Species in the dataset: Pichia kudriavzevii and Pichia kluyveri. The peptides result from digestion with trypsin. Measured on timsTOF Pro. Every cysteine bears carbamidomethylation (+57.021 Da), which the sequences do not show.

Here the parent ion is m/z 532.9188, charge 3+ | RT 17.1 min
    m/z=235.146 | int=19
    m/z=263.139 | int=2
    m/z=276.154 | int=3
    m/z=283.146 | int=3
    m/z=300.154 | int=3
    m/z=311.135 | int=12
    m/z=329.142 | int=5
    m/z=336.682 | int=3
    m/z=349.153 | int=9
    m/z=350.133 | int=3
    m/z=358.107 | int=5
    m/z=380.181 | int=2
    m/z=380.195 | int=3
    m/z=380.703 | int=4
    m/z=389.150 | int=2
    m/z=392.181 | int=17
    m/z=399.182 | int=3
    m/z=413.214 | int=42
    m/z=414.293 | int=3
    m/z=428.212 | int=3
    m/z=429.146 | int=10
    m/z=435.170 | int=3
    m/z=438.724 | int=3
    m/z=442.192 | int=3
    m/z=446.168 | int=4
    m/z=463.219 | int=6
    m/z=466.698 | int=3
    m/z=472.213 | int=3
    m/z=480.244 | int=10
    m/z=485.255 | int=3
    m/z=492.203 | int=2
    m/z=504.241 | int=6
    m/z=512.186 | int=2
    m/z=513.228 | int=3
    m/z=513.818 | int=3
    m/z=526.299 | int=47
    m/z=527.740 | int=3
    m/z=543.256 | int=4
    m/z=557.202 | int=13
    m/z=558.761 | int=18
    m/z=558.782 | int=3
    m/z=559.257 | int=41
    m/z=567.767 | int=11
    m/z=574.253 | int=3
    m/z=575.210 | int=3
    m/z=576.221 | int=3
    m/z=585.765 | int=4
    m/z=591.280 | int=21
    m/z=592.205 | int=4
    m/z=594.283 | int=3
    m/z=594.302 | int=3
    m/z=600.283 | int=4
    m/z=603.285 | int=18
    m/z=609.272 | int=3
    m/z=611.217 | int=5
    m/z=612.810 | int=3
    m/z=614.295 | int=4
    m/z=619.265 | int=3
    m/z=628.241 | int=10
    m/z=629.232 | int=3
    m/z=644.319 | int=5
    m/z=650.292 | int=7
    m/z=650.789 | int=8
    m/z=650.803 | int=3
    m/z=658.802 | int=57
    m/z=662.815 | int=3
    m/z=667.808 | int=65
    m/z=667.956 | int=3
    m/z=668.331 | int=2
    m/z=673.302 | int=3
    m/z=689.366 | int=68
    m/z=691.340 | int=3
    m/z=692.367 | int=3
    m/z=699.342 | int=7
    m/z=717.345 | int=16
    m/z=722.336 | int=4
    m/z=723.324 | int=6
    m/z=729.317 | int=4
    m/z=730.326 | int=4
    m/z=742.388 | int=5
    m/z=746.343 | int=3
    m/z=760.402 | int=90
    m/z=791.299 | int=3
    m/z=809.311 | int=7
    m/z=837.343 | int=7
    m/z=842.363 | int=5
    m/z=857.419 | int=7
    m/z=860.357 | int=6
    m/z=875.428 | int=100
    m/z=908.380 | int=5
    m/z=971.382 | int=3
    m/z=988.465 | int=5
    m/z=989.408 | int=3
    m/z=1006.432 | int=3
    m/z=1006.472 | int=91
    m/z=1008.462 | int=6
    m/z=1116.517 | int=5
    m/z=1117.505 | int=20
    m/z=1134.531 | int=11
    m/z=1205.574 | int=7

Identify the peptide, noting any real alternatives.
1. YVEAQMDAYLHEK	very strong

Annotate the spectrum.
* 235.15 = a(2)
* 263.14 = b(2)
* 276.15 = y(2)
* 300.15 = internal VEA
* 350.13 = internal DAY
* 380.20 = internal LHE
* 380.70 = y(6)++
* 392.18 = b(3)
* 413.21 = y(3)
* 428.21 = internal VEAQ
* 446.17 = internal AQMD
* 463.22 = b(4)
* 485.26 = internal AYLH
* 526.30 = y(4)
* 543.26 = internal YLHE
* 558.76 = y(9)-H2O++
* 559.26 = y(9)-NH3++
* 567.77 = y(9)++
* 574.25 = b(5)-NH3
* 591.28 = b(5)
* 594.28 = y(10)-H2O++
* 603.29 = y(10)++
* 658.80 = y(11)-H2O++
* 667.81 = y(11)++
* 689.37 = y(5)
* 717.35 = y(12)++
* 742.39 = y(6)-H2O
* 760.40 = y(6)
* 837.34 = b(7)
* 857.42 = y(7)-H2O
* 875.43 = y(7)
* 908.38 = b(8)
* 988.47 = y(8)-H2O
* 1006.47 = y(8)
* 1116.52 = y(9)-H2O
* 1117.51 = y(9)-NH3
* 1134.53 = y(9)
* 1205.57 = y(10)

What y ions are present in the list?
y2, y3, y4, y5, y6, y7, y8, y9, y10, y11 and y12.

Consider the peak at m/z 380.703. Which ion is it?
Assignment for m/z 380.703: y(6)++, i.e. the last 6 residues (AYLHEK), charge 2+.

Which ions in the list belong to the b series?
b2, b3, b4, b5, b7 and b8.

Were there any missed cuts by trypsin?
It has none.